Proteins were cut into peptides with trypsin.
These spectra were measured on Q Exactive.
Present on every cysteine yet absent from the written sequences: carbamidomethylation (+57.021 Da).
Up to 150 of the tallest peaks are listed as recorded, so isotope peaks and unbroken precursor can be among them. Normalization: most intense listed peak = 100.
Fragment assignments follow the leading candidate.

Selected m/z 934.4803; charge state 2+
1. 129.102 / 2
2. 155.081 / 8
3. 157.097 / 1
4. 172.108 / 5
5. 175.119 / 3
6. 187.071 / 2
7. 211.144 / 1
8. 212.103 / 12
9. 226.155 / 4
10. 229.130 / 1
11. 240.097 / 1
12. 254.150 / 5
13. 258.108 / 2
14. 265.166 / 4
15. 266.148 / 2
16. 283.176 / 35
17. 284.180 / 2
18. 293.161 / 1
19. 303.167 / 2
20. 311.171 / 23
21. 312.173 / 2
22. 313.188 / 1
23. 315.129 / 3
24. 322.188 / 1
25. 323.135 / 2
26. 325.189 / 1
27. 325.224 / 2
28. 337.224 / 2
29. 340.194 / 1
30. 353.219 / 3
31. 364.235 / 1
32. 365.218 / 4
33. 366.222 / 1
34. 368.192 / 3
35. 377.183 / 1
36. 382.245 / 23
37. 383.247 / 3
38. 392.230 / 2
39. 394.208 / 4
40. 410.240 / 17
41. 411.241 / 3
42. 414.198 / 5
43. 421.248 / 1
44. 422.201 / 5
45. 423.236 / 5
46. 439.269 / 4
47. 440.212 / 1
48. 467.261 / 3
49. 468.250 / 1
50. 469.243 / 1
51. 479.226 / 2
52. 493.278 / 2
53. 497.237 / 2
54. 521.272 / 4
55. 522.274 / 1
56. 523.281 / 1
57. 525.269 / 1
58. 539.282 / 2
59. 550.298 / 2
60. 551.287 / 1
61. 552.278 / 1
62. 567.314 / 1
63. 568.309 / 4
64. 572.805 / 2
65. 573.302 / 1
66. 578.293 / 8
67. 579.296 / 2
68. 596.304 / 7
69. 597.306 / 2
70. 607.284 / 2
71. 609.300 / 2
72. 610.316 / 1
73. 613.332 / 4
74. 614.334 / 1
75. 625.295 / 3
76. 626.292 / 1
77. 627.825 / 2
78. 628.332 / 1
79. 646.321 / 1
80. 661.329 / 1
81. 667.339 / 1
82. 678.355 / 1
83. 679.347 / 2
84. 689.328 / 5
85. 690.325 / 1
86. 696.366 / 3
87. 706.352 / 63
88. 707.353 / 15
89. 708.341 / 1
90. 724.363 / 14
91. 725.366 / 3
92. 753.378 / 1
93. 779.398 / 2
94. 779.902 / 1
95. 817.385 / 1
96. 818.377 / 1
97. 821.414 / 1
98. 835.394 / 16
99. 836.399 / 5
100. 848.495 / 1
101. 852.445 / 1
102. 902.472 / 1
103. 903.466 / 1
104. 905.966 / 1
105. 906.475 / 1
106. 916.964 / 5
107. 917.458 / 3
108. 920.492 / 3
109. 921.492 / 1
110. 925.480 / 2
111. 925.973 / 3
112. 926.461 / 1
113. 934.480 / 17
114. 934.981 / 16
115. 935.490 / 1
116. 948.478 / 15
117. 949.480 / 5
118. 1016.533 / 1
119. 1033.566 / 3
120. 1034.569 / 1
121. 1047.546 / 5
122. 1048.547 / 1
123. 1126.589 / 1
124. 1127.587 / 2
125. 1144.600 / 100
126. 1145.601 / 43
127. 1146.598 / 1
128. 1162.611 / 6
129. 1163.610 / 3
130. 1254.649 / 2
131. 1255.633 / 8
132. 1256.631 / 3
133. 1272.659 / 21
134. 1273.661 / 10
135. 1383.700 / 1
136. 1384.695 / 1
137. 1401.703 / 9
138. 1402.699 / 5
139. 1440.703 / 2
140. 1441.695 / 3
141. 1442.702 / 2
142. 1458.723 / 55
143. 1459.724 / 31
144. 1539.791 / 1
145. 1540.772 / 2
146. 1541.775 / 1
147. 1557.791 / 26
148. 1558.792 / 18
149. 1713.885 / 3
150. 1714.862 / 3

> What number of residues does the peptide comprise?
The peptide has 18 residues.

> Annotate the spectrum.
y1 at 175.12, y2 at 322.19, y3 at 423.24, y4 at 552.28, y5 at 609.30, y6 at 706.35, y7 at 835.39, y8 at 948.48, y9 at 1047.55, y10 at 1144.60, y10 2+ at 572.81, y11 at 1272.66, y12 at 1401.70, y13 at 1458.72, y14 at 1557.79, y14 2+ at 779.40, y16 at 1713.89, y17 2+ at 905.97, b2 at 155.08, b3 at 212.10, b4 at 311.17, b5 at 410.24, b6 at 467.26, b7 at 596.30, b8 at 724.36, b9 at 821.41, b10 at 920.49, b11 at 1033.57, b12 at 1162.61, y6-NH3 at 689.33, y7-H2O at 817.39, y10-H2O at 1126.59, y11-H2O at 1254.65, y11-NH3 at 1255.63, y11-H2O 2+ at 627.83, y12-H2O at 1383.70, y13-H2O at 1440.70, y13-NH3 at 1441.70, y14-H2O at 1539.79, y14-NH3 at 1540.77, b4-H2O at 293.16, b5-H2O at 392.23, b7-H2O at 578.29, b10-H2O at 902.47, b11-NH3 at 1016.53, a4 at 283.18, a5 at 382.25, a6 at 439.27, a7 at 568.31, a8 at 696.37, prec-H2O 2+ at 925.48, prec-NH3 2+ at 925.97, prec 2+ at 934.48, int. GV-CO at 129.10, int. GV at 157.10, int. GE at 187.07, int. EQ-H2O at 240.10, int. PGV at 254.15, int. EQ at 258.11, int. GVVG at 313.19, int. GEQ at 315.13, int. QPV at 325.19, int. PGVV at 353.22, int. VGEQ at 414.20, int. PGVVGE at 539.28, a4 isotope at 284.18, b4 isotope at 312.17, a5 isotope at 383.25, b5 isotope at 411.24, y10 2+ isotope at 573.30, b7-H2O isotope at 579.30, b7 isotope at 597.31, y11-H2O 2+ isotope at 628.33, y6 isotope at 707.35, b8 isotope at 725.37, y14 2+ isotope at 779.90, y7 isotope at 836.40, y17 2+ isotope at 906.48, b10 isotope at 921.49, prec 2+ isotope at 934.98, prec 2+ 2nd isotope at 935.49, y8 isotope at 949.48, b11 isotope at 1034.57, y9 isotope at 1048.55, y10 isotope at 1145.60, y10 2nd isotope at 1146.60, b12 isotope at 1163.61, y11-NH3 isotope at 1256.63, y11 isotope at 1273.66, y12-H2O isotope at 1384.70, y12 isotope at 1402.70, y13-NH3 isotope at 1442.70, y13 isotope at 1459.72, y14-NH3 isotope at 1541.78, y14 isotope at 1558.79

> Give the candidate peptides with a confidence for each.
{"GPGVVGEQPVLEPGETFR": "99%"}

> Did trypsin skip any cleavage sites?
It has none.

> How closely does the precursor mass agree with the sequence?
From the calculated m/z, 934.4811, an error of -0.8 ppm follows.

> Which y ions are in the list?
y1, y2, y3, y4, y5, y6, y7, y8, y9, y10, y11, y12, y13, y14, y16 and y17.

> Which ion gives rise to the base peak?
m/z 1144.600 corresponds to y10, i.e. the last 10 residues (PVLEPGETFR), charge 1+.